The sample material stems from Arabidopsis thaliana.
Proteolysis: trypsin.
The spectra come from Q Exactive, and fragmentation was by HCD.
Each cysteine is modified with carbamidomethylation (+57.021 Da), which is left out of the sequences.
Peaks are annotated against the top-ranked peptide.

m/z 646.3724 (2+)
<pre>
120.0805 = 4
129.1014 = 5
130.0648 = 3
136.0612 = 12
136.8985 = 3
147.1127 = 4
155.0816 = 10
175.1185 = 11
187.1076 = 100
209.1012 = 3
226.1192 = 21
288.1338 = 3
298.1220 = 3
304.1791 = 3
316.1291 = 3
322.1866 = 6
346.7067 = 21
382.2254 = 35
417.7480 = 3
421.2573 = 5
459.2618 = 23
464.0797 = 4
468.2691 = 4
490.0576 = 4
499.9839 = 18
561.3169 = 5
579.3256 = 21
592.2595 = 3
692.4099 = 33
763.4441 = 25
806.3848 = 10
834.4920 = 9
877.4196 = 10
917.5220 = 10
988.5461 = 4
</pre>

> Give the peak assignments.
{"y2": 187.1076, "b2": 209.1012, "b3-H2O": 304.1791, "b3": 322.1866, "b7 2+": 346.7067, "b8 2+": 382.2254, "b9 2+": 417.7480, "b4": 421.2573, "b10-H2O 2+": 459.2618, "b10 2+": 468.2691, "b6-H2O": 561.3169, "b6": 579.3256, "b7": 692.4099, "b8": 763.4441, "b9": 834.4920, "b10-H2O": 917.5220, "b11-H2O": 988.5461}

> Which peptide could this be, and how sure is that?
{"HAIVSAIAATAVPA": "very strong"}